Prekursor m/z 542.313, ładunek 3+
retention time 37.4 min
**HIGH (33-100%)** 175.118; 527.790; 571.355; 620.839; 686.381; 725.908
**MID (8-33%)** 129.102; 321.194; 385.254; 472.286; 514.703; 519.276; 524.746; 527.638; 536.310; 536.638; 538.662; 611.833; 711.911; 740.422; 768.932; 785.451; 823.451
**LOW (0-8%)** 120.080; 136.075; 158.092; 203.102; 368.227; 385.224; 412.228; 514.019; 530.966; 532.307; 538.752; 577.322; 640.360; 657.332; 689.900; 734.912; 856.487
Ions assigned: y(1) = 175.12; y(3) = 385.25; y(4) = 472.29; y(5) = 571.36; y(6) = 686.38; y(7) = 785.45; y(8) = 856.49; b(6) 2+ = 321.19; b(7) 2+ = 385.22; b(10) 2+ = 527.79; b(11) 2+ = 577.32; b(12) 2+ = 620.84; b(14) 2+ = 725.91; y(1)-NH3 = 158.09; y(3)-NH3 = 368.23; y(11)-NH3 2+ = 640.36; y(12)-NH3 2+ = 689.90; y(13)-NH3 2+ = 740.42; y(14)-NH3 2+ = 768.93; b(8)-NH3 = 823.45; b(8)-NH3 2+ = 412.23; b(10)-NH3 2+ = 519.28; b(12)-H2O 2+ = 611.83; parent-H2O 3+ = 536.31; parent-NH3 3+ = 536.64
Proposed peptides:
1. AGTVRRQAVDVSPLR 99%
Calculated monoisotopic mass: 1623.9169 Da
Backbone bonds with an ion: 8 of 14
Protein: Small ribosomal subunit protein uS7 (RPS5, P46782)
Protein positions: 131-145
Neutral mass: 1623.917 Da
Order taken from the database: A1-R6, P13-L14

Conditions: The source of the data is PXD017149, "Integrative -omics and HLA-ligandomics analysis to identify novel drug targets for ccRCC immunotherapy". The sample was prepared from Homo sapiens. Sample details: material: tumor tissue; clinical group: clear cell renal cell carcinoma; extract: HLA class II peptides (Tü39 and L243 immunoprecipitation). The peptides were not produced by a protease digestion step. The fragmentation method was HCD, and the measurements were made on LTQ Orbitrap.